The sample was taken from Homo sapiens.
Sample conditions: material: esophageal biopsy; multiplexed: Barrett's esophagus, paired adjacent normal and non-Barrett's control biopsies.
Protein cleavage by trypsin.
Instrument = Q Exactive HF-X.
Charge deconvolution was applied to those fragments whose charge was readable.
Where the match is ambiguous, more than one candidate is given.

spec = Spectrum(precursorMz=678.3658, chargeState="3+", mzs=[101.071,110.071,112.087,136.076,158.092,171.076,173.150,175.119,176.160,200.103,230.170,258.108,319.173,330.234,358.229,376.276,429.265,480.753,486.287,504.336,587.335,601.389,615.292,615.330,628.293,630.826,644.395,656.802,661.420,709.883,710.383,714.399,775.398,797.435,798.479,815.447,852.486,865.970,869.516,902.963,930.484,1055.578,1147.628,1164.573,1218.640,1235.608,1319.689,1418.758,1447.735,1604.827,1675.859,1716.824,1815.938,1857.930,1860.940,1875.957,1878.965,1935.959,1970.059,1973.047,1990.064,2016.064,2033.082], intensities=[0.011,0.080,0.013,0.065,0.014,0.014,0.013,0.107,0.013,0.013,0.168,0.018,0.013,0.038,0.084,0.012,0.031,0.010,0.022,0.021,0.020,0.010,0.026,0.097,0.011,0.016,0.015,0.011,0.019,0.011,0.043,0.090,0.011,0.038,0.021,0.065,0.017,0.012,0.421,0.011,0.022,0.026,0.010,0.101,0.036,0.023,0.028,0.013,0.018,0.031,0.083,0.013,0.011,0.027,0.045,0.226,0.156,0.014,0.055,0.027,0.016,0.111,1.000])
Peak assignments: 101.071 = imm. Q; 110.071 = imm. H; 112.087 = imm. R-NH3; 136.076 = imm. Y; 158.092 = y1-NH3; 175.119 = y1; 230.170 = tag ion; 258.108 = int. AGE; 330.234 = a1; 358.229 = b1; 429.265 = b2; 486.287 = b3; 587.335 = a4; 615.330 = b4; 644.395 = y3-NH3; 661.420 = y3; 709.883 = y10++; 714.399 = b5; 797.435 = b6-H2O; 798.479 = y4; 815.447 = b6; 852.486 = y5-NH3; 869.516 = y5; 1055.578 = y7; 1164.573 = b9; 1218.640 = y8; 1235.608 = b10; 1319.689 = y9; 1418.758 = y10; 1604.827 = y12; 1675.859 = y13; 2033.082 = p
Potential peptides: {"[TMT6plex]-QAGEVTYADAHK[TMT6plex]ER": "very high"}
Modifications: a TMT 6/10/11-plex tag on the N-terminus and a TMT 6/10/11-plex tag on K12
Formula: C82[13C]8H143N23[15N]2O28
Theoretical neutral mass: 2032.0743 Da
Mass error: +0.6 ppm
Bonds covered: 11 of 13
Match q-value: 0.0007
From protein: Serine/arginine-rich splicing factor 6 (SRSF6, Q13247)
Position in protein: 132-145
Protein's organism: Homo sapiens
Neutral mass: 2032.076 Da
Stretches of unproven order: A8-D9, K12-E13